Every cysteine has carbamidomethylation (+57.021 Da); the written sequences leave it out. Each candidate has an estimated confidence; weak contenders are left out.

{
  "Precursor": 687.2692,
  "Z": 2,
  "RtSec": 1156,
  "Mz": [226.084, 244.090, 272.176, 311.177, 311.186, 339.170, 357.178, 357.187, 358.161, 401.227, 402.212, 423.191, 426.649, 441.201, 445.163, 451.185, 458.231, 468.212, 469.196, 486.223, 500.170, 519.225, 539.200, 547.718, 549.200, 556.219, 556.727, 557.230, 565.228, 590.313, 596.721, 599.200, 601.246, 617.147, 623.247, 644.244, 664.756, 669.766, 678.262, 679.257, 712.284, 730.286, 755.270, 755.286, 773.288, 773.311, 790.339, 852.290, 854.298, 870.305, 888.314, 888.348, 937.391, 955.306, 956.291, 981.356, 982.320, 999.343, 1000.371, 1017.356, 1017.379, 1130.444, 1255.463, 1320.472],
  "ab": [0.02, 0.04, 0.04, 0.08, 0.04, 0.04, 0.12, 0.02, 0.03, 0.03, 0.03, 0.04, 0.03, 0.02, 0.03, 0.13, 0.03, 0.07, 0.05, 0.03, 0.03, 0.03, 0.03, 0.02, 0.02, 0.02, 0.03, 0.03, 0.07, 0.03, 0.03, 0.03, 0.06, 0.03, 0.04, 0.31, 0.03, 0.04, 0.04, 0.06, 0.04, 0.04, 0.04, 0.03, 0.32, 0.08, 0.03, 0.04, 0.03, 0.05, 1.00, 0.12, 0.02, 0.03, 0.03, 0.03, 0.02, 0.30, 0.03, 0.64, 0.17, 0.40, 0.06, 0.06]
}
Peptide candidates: {"ENLEDEY(+79.97)EPR": 0.99}
Calculated monoisotopic mass: 1372.5184 Da
Mass error: +4.0 ppm
Backbone bonds with an ion: 6 of 9
Protein match: DNA primase large subunit (PRIM2, P49643)
Protein positions: 87-96
Taxon: Homo sapiens
Precursor neutral mass: 1372.524 Da
Annotated peaks:
b2-H2O	226.084
b2	244.090
y2	272.176
b3-H2O	339.170
b3	357.178
internal-LED	358.161
b4-H2O	468.212
b4-NH3	469.196
b4	486.223
y7-H2O++	500.170
y8-H2O++	556.727
y8-H2O++ M+1	557.230
b5	601.246
internal-EDEY(+79.97)	617.147
y4	644.244
parent-H2O++	678.262
b6-H2O	712.284
b6	730.286
y5-H2O	755.270
y5	773.288
y6-H2O	870.305
y6	888.314
b7-H2O	955.306
b7-NH3	956.291
y7-H2O	999.343
y7	1017.356
y8	1130.444

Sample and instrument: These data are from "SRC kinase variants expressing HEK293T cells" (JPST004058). Sample: Homo sapiens. Sample details: strain: HEK293T; material: cell lysate; extract: TiO2 phosphopeptide enrichment. The protease used was trypsin.